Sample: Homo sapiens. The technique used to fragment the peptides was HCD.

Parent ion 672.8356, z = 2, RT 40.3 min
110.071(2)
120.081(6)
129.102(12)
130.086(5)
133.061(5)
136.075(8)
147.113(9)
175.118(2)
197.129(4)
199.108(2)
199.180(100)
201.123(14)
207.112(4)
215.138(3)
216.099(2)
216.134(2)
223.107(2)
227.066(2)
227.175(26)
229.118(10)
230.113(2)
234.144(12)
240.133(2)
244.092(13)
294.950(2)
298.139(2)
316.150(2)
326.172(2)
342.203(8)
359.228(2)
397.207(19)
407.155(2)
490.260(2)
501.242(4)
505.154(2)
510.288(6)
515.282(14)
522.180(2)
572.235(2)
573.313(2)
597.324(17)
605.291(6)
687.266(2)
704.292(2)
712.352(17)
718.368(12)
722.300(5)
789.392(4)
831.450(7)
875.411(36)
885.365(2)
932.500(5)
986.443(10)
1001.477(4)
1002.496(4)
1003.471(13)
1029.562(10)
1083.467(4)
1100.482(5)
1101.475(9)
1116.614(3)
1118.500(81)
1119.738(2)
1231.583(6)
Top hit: LIDQYDSLYSK
Chance of being right: 99%
Error: -3.2 ppm | Explained intensity: 76% | Bonds covered: 10 of 10 | Observed mass: 1343.657 Da | Order not shown by the fragments: none
Marked peaks:
199.180 → a2
1118.500 → y9
875.411 → y7
227.175 → b2
397.207 → y3
712.352 → y6
597.324 → y5
201.123 → internal SL
1003.471 → y8
244.092 → internal DQ
234.144 → y2
129.102 → y1-H2O
986.443 → y8-NH3
229.118 → internal ID
147.113 → y1
1101.475 → y9-NH3
136.075 → Y immonium
342.203 → b3
510.288 → y4
1231.583 → y10
130.086 → y1-NH3
1100.482 → y9-H2O
407.155 → internal DQY
316.150 → internal DSL
298.139 → internal DSL-H2O
216.134 → y2-H2O
216.099 → internal DQ-CO
522.180 → internal DQYD